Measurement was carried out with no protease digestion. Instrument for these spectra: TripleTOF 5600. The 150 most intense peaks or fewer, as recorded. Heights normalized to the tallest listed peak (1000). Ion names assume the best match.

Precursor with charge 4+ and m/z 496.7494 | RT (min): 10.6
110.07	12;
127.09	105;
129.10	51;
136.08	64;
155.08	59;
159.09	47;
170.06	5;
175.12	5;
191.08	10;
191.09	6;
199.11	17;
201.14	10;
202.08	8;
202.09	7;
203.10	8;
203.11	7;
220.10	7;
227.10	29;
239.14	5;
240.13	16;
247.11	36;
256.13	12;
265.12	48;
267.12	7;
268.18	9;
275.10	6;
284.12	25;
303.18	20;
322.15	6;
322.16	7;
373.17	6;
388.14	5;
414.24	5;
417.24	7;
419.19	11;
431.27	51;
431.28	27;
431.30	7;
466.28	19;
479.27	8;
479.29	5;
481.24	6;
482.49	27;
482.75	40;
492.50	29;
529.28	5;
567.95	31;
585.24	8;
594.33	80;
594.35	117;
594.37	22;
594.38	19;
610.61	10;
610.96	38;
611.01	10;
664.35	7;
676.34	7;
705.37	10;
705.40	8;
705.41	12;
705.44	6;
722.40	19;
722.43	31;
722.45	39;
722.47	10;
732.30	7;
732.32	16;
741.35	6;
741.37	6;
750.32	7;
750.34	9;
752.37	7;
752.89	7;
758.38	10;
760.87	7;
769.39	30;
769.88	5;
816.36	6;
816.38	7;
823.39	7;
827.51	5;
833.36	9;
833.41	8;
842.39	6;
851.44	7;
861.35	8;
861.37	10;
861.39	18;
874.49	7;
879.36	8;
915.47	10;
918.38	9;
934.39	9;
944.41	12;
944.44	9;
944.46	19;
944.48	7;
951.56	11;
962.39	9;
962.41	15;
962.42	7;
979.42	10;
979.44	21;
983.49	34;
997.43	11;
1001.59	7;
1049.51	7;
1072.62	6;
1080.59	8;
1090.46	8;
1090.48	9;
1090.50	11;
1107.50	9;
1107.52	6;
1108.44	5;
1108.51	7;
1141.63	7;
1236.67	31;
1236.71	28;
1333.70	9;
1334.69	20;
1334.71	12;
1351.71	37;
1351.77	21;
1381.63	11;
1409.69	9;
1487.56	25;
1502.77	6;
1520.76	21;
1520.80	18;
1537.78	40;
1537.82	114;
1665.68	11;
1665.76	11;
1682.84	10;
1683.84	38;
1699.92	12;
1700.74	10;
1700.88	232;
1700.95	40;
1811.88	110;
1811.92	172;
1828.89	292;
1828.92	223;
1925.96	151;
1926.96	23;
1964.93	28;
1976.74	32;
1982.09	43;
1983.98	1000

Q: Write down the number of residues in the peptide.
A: 15 residues in total.

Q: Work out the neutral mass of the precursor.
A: (m/z − 1.00728) × 4 = 1982.968 Da.

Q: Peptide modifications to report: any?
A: No.

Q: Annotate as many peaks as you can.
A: 303.18 is y2; 431.27 is y3; 594.33 is y4; 722.43 is y5; 951.56 is y7; 1080.59 is y8; 1236.67 is y9; 1351.71 is y10; 676.34 is y10^2; 1537.78 is y11; 769.39 is y11^2; 1700.88 is y12; 915.47 is y13^2; 482.49 is y14^4; 155.08 is b2; 284.12 is b3; 414.24 is y3-17; 705.41 is y5-17; 417.24 is y6-17^2; 1333.70 is y10-18; 1334.69 is y10-17; 1520.76 is y11-17; 760.87 is y11-17^2; 1682.84 is y12-18; 1683.84 is y12-17; 842.39 is y12-17^2; 1811.88 is y13-18; 127.09 is a2; 256.13 is a3; 492.50 is precursor-17^4; 1983.98 is precursor; 136.08 is imm. Y; 159.09 is imm. W; 1334.71 is y10-18 13C

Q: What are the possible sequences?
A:
* GPEYWDRETQKYKRQ: secure, 99%